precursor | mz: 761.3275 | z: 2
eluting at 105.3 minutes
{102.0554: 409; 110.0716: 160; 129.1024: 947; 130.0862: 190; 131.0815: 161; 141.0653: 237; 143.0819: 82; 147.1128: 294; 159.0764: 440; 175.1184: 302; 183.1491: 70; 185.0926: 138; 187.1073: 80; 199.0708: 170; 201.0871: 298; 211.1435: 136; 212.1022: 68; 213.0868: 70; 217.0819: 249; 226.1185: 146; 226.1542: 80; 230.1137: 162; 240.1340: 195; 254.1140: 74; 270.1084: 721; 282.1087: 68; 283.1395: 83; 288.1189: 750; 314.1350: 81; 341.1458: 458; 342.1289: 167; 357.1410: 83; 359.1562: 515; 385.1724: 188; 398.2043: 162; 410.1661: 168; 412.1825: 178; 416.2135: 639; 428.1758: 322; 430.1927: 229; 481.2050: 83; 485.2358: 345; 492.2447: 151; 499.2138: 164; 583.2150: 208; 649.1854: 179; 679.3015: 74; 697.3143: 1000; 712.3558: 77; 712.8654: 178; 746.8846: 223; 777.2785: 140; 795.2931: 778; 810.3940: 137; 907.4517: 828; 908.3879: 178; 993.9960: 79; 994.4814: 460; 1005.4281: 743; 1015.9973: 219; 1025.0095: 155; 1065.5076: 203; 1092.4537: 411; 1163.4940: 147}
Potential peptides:
* ASEAASPLPDS[+79.9663]PGDK [99%]
Elemental formula: C60H97N16O28P
Error: +0.6 ppm
Explained intensity: 78%
Bond coverage: 9 of 14
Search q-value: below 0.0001
Neutral mass: 1520.640 Da
Residues the ladder does not order: A1-S2, P7-L8, P9-D10, P12-D14
Peak identities: 102.0554 imm E; 129.1024 y1-H2O; 130.0862 y1-NH3; 131.0815 a2; 141.0653 b2-H2O; 143.0819 int AA; 147.1128 y1; 159.0764 b2; 183.1491 int PL-CO; 185.0926 int SP; 199.0708 int SE-H2O; 201.0871 int EA; 211.1435 int PL; 212.1022 int AAS-H2O; 213.0868 int PD; 217.0819 int SE; 230.1137 int AAS; 270.1084 b3-H2O; 288.1189 b3; 341.1458 b4-H2O; 359.1562 b4; 398.2043 y4-H2O; 412.1825 b5-H2O; 416.2135 y4; 430.1927 b5; 485.2358 y5-H3PO4; 499.2138 b6-H2O; 583.2150 y5; 649.1854 int PDS[+79.9663]PGD; 697.3143 y7-H3PO4; 777.2785 y7-H2O; 795.2931 y7; 810.3940 y8-H3PO4; 907.4517 y9-H3PO4; 994.4814 y10-H3PO4; 1005.4281 y9; 1092.4537 y10; 1163.4940 y11

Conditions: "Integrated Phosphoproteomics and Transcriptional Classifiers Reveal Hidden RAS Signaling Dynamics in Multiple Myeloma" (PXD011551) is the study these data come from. The sample comes from Homo sapiens. Sample details: health: multiple myeloma; strain: MM.1S; extract: phosphopeptide enrichment (Fe3+-IMAC). For digestion, trypsin was used. Fragmentation: HCD; instrument: Q Exactive Plus.